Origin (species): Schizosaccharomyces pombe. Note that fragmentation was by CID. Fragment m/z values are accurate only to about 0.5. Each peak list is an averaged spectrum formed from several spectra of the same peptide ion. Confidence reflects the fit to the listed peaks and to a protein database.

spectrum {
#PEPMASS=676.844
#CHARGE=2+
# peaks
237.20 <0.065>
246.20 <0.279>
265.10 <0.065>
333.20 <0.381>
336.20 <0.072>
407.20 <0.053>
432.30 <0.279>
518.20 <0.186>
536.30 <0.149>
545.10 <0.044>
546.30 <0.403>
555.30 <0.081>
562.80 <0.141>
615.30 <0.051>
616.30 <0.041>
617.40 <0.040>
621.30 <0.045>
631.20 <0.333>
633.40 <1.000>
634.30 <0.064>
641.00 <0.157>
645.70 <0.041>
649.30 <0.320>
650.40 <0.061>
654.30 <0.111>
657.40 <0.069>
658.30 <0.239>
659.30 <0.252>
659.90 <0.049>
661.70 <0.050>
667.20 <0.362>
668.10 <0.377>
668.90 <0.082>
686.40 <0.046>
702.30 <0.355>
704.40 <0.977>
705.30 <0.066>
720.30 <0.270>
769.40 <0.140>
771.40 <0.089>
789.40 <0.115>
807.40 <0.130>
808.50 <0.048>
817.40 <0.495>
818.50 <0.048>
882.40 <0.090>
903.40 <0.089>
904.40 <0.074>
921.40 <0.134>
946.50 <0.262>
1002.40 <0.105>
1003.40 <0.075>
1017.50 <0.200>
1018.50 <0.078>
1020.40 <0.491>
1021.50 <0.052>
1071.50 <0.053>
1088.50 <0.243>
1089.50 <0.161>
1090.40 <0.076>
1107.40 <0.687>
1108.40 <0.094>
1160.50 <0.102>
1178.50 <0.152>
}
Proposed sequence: TYAAEIASNVSAR, 99%
Molecular formula: C57H93N17O21
Calculated monoisotopic mass: 1351.6732 Da
From protein: Large ribosomal subunit protein eL32B (rpl3201, O42935)
Residues: 88-100
Organism: Schizosaccharomyces pombe
Residues the ladder does not order: T1-Y2
Fragment ions:
633.40 → y6
704.40 → y7
1107.40 → b11
817.40 → y8
1020.40 → b10
546.30 → y5
333.20 → y3
668.10 → p-H2O++
702.30 → b7-H2O
631.20 → b6-H2O
649.30 → b6
432.30 → y4
246.20 → y2
720.30 → b7
946.50 → y9
1088.50 → y11
1017.50 → y10
518.20 → b5-H2O
1178.50 → b12
536.30 → b5
921.40 → b9
807.40 → b8
789.40 → b8-H2O
1002.40 → b10-H2O
1160.50 → b12-H2O
1108.40 → b11 isotope
903.40 → b9-H2O
1018.50 → y10 isotope
336.20 → b3
705.30 → y7 isotope
265.10 → b2
237.20 → a2
634.30 → y6 isotope
650.40 → b6 isotope
1071.50 → y11-NH3
407.20 → b4
1021.50 → b10 isotope
615.30 → y6-H2O
808.50 → b8 isotope
818.50 → y8 isotope
686.40 → y7-H2O
621.30 → a6